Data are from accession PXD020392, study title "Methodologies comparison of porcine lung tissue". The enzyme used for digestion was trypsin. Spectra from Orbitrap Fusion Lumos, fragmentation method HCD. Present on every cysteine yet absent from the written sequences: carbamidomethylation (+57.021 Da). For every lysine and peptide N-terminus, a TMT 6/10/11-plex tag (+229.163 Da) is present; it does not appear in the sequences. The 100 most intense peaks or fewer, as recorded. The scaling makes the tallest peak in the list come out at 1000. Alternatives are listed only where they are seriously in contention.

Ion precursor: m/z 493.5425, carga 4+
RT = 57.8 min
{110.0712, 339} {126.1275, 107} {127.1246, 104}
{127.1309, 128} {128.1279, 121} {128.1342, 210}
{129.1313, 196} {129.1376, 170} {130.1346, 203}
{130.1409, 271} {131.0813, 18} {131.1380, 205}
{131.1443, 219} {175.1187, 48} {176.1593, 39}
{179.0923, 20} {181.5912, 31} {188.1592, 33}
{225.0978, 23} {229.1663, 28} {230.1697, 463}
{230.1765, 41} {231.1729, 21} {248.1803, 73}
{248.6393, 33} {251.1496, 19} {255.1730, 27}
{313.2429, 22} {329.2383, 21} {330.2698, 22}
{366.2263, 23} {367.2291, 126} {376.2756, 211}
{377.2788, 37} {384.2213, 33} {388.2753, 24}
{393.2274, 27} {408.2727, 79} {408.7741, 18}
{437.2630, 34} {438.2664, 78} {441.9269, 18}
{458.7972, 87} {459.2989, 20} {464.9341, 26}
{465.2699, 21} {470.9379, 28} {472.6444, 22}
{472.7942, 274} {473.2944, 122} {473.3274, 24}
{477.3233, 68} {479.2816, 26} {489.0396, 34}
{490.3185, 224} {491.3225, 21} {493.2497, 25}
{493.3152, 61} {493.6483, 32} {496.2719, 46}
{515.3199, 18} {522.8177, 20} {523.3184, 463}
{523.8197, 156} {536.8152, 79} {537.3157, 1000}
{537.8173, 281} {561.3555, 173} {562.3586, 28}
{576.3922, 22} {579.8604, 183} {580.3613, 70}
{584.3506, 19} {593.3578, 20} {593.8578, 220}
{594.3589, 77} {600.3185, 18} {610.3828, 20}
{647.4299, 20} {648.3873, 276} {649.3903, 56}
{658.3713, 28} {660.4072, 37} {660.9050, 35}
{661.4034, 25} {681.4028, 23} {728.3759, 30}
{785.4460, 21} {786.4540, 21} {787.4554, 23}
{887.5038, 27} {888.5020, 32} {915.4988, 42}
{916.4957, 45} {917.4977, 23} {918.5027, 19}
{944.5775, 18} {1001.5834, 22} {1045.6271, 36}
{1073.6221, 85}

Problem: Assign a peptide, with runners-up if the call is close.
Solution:
1. VKEEEIHSANK (almost certain)

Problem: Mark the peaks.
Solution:
m/z 110.0712: immonium H
m/z 126.1275: reporter
m/z 127.1246: reporter
m/z 127.1309: reporter
m/z 128.1279: reporter
m/z 128.1342: reporter
m/z 129.1313: reporter
m/z 129.1376: reporter
m/z 130.1346: reporter
m/z 130.1409: reporter
m/z 131.1380: reporter
m/z 131.1443: reporter
m/z 225.0978: int. HS
m/z 230.1697: cleaved tag
m/z 231.1729: cleaved tag isotope
m/z 251.1496: int. IH
m/z 329.2383: b1
m/z 376.2756: y1
m/z 377.2788: y1 isotope
m/z 384.2213: y5-H2O++
m/z 393.2274: y5++
m/z 408.2727: b3++
m/z 408.7741: b3++ isotope
m/z 441.9269: b7+++
m/z 470.9379: b8+++
m/z 472.7942: b4++
m/z 473.2944: b4++ isotope
m/z 489.0396: p-H2O++++
m/z 490.3185: y2
m/z 491.3225: y2 isotope
m/z 537.3157: b5++
m/z 537.8173: b5++ isotope
m/z 561.3555: y3
m/z 562.3586: y3 isotope
m/z 593.8578: b6++
m/z 594.3589: b6++ isotope
m/z 648.3873: y4
m/z 649.3903: y4 isotope
m/z 785.4460: y5
m/z 786.4540: y5 isotope
m/z 944.5775: b4
m/z 1045.6271: a5
m/z 1073.6221: b5

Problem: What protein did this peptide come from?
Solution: Rho guanine nucleotide exchange factor 10-like protein (ARHGEF10L, A0A8D1KA91), residues 730 to 740 (other genes whose proteins hold it: 9).